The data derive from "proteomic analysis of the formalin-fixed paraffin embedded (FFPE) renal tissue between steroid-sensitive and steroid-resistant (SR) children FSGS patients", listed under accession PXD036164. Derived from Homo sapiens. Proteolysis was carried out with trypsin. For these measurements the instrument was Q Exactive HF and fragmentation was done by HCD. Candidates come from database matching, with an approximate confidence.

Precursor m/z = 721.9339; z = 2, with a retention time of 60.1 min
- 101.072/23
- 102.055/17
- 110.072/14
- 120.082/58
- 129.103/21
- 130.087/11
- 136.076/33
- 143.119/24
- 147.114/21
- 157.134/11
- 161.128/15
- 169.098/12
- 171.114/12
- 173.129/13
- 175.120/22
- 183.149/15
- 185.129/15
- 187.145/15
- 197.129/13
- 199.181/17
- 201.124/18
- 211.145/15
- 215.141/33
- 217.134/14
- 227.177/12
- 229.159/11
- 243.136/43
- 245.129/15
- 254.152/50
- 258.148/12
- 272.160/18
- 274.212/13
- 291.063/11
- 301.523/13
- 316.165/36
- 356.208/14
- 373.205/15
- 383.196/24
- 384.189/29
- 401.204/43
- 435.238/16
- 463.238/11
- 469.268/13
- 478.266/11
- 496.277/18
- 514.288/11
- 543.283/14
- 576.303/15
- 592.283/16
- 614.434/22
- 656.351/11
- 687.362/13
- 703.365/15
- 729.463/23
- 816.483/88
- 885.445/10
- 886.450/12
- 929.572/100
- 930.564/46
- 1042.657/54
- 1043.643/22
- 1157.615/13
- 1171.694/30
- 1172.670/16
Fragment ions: no ion series assigned
Rank 1: unknown
Observed mass: 1441.853 Da